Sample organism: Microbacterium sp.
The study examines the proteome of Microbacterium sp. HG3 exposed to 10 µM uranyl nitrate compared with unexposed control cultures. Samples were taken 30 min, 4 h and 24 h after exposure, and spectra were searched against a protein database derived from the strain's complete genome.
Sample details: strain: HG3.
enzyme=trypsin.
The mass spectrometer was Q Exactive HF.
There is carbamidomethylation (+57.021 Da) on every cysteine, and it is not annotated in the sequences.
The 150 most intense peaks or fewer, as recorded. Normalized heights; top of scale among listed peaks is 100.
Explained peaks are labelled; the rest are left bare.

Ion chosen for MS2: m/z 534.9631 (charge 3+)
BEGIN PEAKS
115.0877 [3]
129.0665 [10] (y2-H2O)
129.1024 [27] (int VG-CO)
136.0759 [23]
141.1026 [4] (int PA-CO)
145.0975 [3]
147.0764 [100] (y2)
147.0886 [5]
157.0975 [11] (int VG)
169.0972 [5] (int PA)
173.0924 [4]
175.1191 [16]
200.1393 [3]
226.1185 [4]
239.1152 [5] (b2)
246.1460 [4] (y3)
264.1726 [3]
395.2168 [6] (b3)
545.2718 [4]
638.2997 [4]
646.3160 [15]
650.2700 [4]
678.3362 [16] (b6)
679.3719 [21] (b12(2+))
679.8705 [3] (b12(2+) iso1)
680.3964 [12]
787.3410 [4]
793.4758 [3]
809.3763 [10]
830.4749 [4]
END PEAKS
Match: THRPADVVRPVEVGA
Match confidence: high, 90%
Chemical formula: C69H115N23O21 | Precursor mass error: +2.3 ppm | Matched intensity: 63% | Bond coverage: 5 of 14 | Observed mass: 1601.867 Da | Stretches of unproven order: T1-H2, P4-D6, V7-E12, G14-A15